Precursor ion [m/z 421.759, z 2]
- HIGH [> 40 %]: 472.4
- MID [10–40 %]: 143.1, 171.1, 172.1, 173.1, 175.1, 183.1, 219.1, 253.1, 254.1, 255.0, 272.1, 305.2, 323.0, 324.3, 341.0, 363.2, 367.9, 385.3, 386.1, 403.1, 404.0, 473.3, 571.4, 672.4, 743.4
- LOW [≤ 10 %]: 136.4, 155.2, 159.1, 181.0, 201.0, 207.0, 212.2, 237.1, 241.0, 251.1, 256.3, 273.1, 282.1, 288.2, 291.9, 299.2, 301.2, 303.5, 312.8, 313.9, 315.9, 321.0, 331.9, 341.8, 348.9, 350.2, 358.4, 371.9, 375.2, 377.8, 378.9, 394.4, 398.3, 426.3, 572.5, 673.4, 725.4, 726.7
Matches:
#1 VK(+42.01)TTVPR (prob. 45%)
#2 (+42.01)-VKTTVPR (prob. 35%)
The fragments leave the site open.
What each peak is for the leading candidate: 472.4 -> y4, 571.4 -> b5, 272.1 -> y2, 473.3 -> y4 M+1, 175.1 -> y1, 743.4 -> y6, 253.1 -> b2-NH3, 572.5 -> b5 M+1

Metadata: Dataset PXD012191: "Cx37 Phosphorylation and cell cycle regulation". This sample is of Mus musculus origin. Sample details: strain: iRin37-WT (rat insulinoma cell line); material: cells, immunoprecipitated Cx37 gel band; genotype: doxycycline-inducible wild type Cx37; time: 24 h doxycycline induction; extract: Cx37 immunoprecipitation, in-gel trypsin digest. The instrument used was Orbitrap Fusion Lumos. Fragments were measured at unit resolution, so match them within 0.5 m/z.